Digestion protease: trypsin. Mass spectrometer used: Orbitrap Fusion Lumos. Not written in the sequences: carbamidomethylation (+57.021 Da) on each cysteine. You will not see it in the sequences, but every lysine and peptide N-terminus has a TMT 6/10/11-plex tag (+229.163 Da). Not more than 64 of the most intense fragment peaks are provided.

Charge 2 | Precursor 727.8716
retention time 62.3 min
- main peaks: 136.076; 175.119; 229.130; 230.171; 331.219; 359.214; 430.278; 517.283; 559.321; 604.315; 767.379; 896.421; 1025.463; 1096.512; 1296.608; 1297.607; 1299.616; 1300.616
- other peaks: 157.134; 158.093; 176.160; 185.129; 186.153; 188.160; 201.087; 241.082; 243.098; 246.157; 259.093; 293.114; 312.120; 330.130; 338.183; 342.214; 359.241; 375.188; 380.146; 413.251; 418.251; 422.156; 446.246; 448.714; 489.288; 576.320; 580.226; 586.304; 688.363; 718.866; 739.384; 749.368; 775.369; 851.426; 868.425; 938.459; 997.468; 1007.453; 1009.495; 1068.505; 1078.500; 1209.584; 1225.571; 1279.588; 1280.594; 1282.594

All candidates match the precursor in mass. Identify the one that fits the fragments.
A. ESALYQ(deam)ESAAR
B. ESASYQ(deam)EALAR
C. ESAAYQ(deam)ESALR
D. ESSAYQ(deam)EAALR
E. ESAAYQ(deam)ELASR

ESASYQ(deam)EALAR, candidate B. Tally of matched b and y ions: 9 for A, 17 for B, 8 for C, 14 for D and 7 for E.

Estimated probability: 0.99
Peaks accounted for:
136.08 imm Y
157.13 internal AL-CO
158.09 y(1)-NH3
175.12 y(1)
185.13 internal AL
201.09 internal EA
229.13 y(2)-NH3
230.17 tag ion
241.08 internal Q(deam)E-H2O
246.16 y(2)
259.09 internal Q(deam)E
293.11 internal YQ(deam)
312.12 internal Q(deam)EA-H2O
330.13 internal Q(deam)EA
331.22 a(1)
342.21 y(3)-NH3
359.21 b(1)
359.24 y(3)
380.15 internal SYQ(deam)
413.25 y(4)-NH3
418.25 a(2)
422.16 internal YQ(deam)E
430.28 y(4)
446.25 b(2)
489.29 a(3)
517.28 b(3)
559.32 y(5)
576.32 a(4)
586.30 b(4)-H2O
604.32 b(4)
688.36 y(6)
718.87 prec-H2O^2
739.38 a(5)
749.37 b(5)-H2O
767.38 b(5)
851.43 y(7)
868.43 a(6)
896.42 b(6)
938.46 y(8)
997.47 a(7)
1007.45 b(7)-H2O
1009.50 y(9)
1025.46 b(7)
1078.50 b(8)-H2O
1209.58 b(9)